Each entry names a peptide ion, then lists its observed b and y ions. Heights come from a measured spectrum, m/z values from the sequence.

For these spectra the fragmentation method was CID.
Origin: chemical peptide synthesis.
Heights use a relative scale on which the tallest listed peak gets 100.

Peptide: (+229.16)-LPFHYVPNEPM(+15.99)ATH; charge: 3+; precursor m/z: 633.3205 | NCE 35
343.254	1	b1
362.721	55	b4^2
444.252	100	b5^2
456.698	9	y8^2
493.787	39	b6^2
506.232	4	y9^2
572.250	7	y5
587.375	19	b3
599.335	2	b8^2
656.293	2	y11^2
663.856	9	b9^2
724.434	10	b4
785.900	2	b11^2
815.335	2	y7
821.418	3	b12^2
871.942	4	b13^2
887.498	3	b5
912.388	61	y8
986.566	10	b6
1011.456	7	y9
1174.520	3	y10

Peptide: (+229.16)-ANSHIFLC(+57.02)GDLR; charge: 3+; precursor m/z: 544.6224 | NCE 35
175.119	2	y1
230.629	2	y4^2
288.203	39	y2
320.174	31	b4^2
367.187	1	y6^2
376.716	27	b5^2
415.250	2	b2
440.721	2	y7^2
450.250	25	b6^2
460.251	4	y4
497.263	3	y8^2
502.282	6	b3
506.793	9	b7^2
586.808	4	b8^2
615.319	3	b9^2
620.282	13	y5
639.341	18	b4
672.832	100	b10^2
733.366	14	y6
752.425	6	b5
880.435	24	y7
899.494	2	b6
993.519	4	y8
1012.578	1	b7

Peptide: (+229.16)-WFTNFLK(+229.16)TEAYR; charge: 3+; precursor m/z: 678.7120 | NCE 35
338.182	2	y2
409.219	9	y3
416.250	5	b1
498.787	3	y6^2
538.262	1	y4
555.329	2	y7^2
563.318	4	b2
628.864	100	y8^2
639.310	4	y5
664.366	18	b3
698.413	17	b7^2
736.409	9	y10^2
748.937	3	b8^2
778.409	4	b4
809.943	21	y11^2
813.458	19	b9^2
848.977	17	b10^2
925.477	2	b5
930.508	19	b11^2
996.568	2	y6
1038.561	2	b6
1109.652	1	y7

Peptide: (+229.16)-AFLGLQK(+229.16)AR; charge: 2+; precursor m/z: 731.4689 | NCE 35
246.156	4	y2
301.207	48	b1
448.276	70	b2
451.293	4	y6^2
507.835	13	y7^2
561.360	54	b3
581.369	17	y8^2
603.414	44	y3
608.895	19	b7^2
618.381	48	b4
644.413	57	b8^2
844.557	20	y5
859.524	24	b6
901.578	100	y6
1014.662	63	y7
1161.731	78	y8
1216.782	17	b7
1287.819	61	b8

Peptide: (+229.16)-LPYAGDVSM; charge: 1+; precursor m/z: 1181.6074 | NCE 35
343.254	5	b1
440.307	1	b2
579.244	2	y6
603.370	17	b3
674.407	12	b4
731.429	5	b5
839.360	51	y8
846.456	100	b6
945.524	39	b7
1032.556	24	b8

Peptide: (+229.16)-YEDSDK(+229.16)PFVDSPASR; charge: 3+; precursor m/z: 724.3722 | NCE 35
393.234	2	b1
430.241	2	y4
488.248	1	y9^2
517.273	62	y5
522.276	4	b2
598.814	22	b6^2
632.300	3	y6
637.303	29	b3
647.340	2	b7^2
666.877	100	y10^2
767.907	36	y12^2
770.408	7	b9^2
825.420	6	y13^2
827.922	71	b10^2
839.362	51	b5
871.438	7	b11^2
878.437	1	y8
889.942	3	y14^2
955.483	3	b13^2
975.489	9	y9
998.999	10	b14^2

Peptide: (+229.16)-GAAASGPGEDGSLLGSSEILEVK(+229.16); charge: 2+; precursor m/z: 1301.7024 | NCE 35
376.276	5	y1
429.266	9	b3
475.344	12	y2
500.303	18	b4
587.335	17	b5
604.387	15	y3
644.357	14	b6
717.471	20	y4
798.431	5	b8
830.555	9	y5
927.473	16	b9
959.597	6	y6
980.028	1	y17^2
1008.539	1	y18^2
1042.500	100	b10
1046.630	10	y7
1099.522	4	b11
1133.661	9	y8
1158.610	3	y22^2
1186.554	13	b12
1190.683	40	y9
1303.767	2	y10
1412.722	23	b14
1416.851	8	y11
1469.743	5	b15
1503.883	5	y12
1556.775	4	b16
1560.905	76	y13
1643.807	2	b17
1675.932	12	y14
1772.850	8	b18
1804.974	2	y15
1861.996	2	y16
1885.934	9	b19
1959.048	11	y17
1999.018	8	b20